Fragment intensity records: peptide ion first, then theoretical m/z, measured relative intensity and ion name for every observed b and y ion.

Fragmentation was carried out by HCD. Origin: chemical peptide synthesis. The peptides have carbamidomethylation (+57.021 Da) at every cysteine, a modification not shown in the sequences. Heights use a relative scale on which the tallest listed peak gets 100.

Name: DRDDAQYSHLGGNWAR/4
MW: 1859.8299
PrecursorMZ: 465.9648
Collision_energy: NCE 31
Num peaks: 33
175.12 28 y1
194.08 1 b3(2+)
216.62 1 y3(2+)
246.16 35 y2
251.60 6 b4(2+)
272.14 9 b2
287.12 3 b5(2+)
304.16 5 y8(3+)
387.16 13 b3
430.21 8 y11(3+)
432.24 15 y3
455.74 27 y8(2+)
499.25 17 y9(2+)
502.19 100 b4
539.23 5 b14(3+)
544.72 3 b9(2+)
546.28 8 y4
573.23 45 b5
580.78 25 y10(2+)
629.78 1 b11(2+)
644.81 4 y11(2+)
658.29 7 b12(2+)
660.32 59 y6
680.33 1 y12(2+)
701.28 23 b6
715.31 4 b13(2+)
773.41 32 y7
808.35 1 b14(2+)
864.35 2 b7
910.46 6 y8
951.38 1 b8
997.50 2 y9
1088.44 1 b9

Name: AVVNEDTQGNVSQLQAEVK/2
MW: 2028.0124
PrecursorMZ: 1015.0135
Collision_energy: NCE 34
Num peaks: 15
147.11 28 y1
171.11 74 b2
246.18 36 y2
270.18 22 b3
375.22 28 y3
446.26 69 y4
574.32 24 y5
687.40 61 y6
815.46 25 y7
902.49 100 y8
1001.56 20 y9
1115.61 31 y10
1172.63 89 y11
1300.69 20 y12
1516.76 14 y14

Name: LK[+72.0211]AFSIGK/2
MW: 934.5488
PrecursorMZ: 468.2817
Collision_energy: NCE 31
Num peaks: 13
147.11 28 y1
204.13 40 y2
314.21 39 b2
317.22 12 y3
385.24 16 b3
404.25 20 y4
411.74 11 y7(2+)
532.31 2 b4
551.32 26 y5
619.34 4 b5
622.36 100 y6
789.45 1 b7
822.47 31 y7

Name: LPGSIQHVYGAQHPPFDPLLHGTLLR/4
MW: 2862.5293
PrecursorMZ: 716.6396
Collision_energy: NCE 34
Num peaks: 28
175.12 54 y1
211.14 37 b2
268.17 8 b3
288.20 12 y2
348.71 53 y6(2+)
355.20 13 b4
405.25 20 y7(2+)
492.62 11 y13(3+)
502.33 12 y4
510.32 64 y9(2+)
559.36 63 y5
689.90 24 y12(2+)
694.86 9 b13(2+)
696.42 67 y6
733.40 16 b7
738.42 100 y13(2+)
809.50 30 y7
832.47 19 b8
865.44 8 b16(2+)
922.96 31 b17(2+)
935.01 16 y17(2+)
971.48 29 b18(2+)
1016.54 19 y18(2+)
1019.64 60 y9
1123.59 12 b11
1251.65 27 b12
1388.71 15 b13
1475.84 10 y13

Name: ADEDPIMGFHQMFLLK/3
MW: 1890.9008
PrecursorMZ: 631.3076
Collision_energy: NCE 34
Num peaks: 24
147.11 48 y1
187.07 100 b2
260.20 38 y2
316.11 14 b3
373.28 13 y3
431.14 11 b4
458.76 13 y7(2+)
520.35 10 y4
532.29 3 y8(2+)
560.80 16 y9(2+)
621.27 12 b11(2+)
626.32 63 y10(2+)
651.39 13 y5
682.86 21 y11(2+)
731.39 55 y12(2+)
779.45 24 y6
788.90 11 y13(2+)
910.94 4 y15(2+)
916.51 37 y7
1063.58 15 y8
1120.60 59 y9
1251.64 66 y10
1364.72 9 y11
1461.77 6 y12

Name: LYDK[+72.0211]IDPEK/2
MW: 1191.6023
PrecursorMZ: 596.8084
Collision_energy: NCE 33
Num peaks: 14
147.11 44 y1
276.16 7 y2
277.15 12 b2
373.21 100 y3
392.18 6 b3
488.24 33 y4
540.27 5 y8(2+)
592.30 6 b4
601.32 21 y5
801.44 21 y6
820.41 2 b6
916.46 91 y7
917.46 27 b7
1079.53 33 y8

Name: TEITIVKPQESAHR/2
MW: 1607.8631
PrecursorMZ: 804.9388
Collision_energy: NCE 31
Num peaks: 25
175.12 19 y1
231.10 52 b2
344.18 20 b3
383.21 2 y3
393.24 2 b7(2+)
412.70 2 y7(2+)
445.23 32 b4
470.25 6 y4
476.75 6 y8(2+)
526.29 16 y9(2+)
558.31 4 b5
570.32 1 b10(2+)
582.83 9 y10(2+)
599.29 2 y5
633.35 17 y11(2+)
657.38 2 b6
689.89 11 y12(2+)
727.35 1 y6
785.48 1 b7
824.40 100 y7
952.50 51 y8
1051.56 28 y9
1139.63 1 b10
1164.65 10 y10
1265.70 12 y11

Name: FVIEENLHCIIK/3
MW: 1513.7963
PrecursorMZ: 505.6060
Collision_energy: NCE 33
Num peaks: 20
147.11 85 y1
187.14 3 y3(2+)
247.14 83 b2
260.20 48 y2
335.69 7 y5(2+)
373.28 12 y3
392.23 7 y6(2+)
449.25 9 y7(2+)
491.75 6 b8(2+)
513.77 31 y8(2+)
533.31 75 y4
578.29 59 y9(2+)
634.84 64 y10(2+)
670.37 100 y5
684.37 8 y11(2+)
783.45 30 y6
897.50 52 y7
982.50 5 b8
1026.54 90 y8
1155.58 69 y9

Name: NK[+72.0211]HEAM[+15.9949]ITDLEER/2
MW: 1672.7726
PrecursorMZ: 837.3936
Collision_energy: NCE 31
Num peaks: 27
175.12 47 y1
304.16 32 y2
315.17 100 b2
433.20 11 y3
452.23 39 b3
507.24 5 b8(2+)
546.29 38 y4
547.26 4 y9(2+)
564.75 8 b9(2+)
581.27 44 b4
621.30 4 b10(2+)
652.30 15 b5
661.32 12 y5
680.31 75 y11(2+)
750.34 1 b12(2+)
762.36 25 y6
780.37 11 y12(2+)
799.34 7 b6
875.45 21 y7
912.42 5 b7
1022.48 16 y8
1093.52 46 y9
1128.50 2 b9
1222.56 25 y10
1241.58 2 b10
1359.62 19 y11
1370.63 1 b11